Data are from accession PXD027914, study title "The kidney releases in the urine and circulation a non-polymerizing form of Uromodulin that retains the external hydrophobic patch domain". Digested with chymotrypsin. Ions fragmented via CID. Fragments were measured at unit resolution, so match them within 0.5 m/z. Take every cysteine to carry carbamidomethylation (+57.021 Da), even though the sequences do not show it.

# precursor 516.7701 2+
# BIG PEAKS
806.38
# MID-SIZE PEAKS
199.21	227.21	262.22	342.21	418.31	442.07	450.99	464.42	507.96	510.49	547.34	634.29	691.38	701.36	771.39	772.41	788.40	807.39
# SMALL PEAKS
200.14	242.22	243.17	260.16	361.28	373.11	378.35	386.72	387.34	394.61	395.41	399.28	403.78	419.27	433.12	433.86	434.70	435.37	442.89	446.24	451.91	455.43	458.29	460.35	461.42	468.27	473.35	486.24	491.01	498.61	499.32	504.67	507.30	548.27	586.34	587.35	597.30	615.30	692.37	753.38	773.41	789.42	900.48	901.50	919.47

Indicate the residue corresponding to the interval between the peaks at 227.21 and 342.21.
The interval measures 115.00 and matches aspartate (D), residue mass 115.03.

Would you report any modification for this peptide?
No, there is none to report.

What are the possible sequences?
1) LLDGSEGVRS (prob. 99%)

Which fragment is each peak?
199.21 [a2]; 227.21 [b2]; 262.22 [y2]; 342.21 [b3]; 361.28 [y3]; 399.28 [b4]; 403.78 [y8++]; 418.31 [y4]; 419.27 [y4 13C]; 458.29 [a5]; 460.35 [y9++]; 464.42 [b9++]; 486.24 [b5]; 507.96 [parent-H2O++]; 547.34 [y5]; 548.27 [y5 13C]; 597.30 [b6-H2O]; 615.30 [b6]; 634.29 [y6]; 691.38 [y7]; 692.37 [y7 13C]; 753.38 [b8-H2O]; 771.39 [b8]; 788.40 [y8-H2O]; 806.38 [y8]; 807.39 [y8 13C]; 919.47 [y9]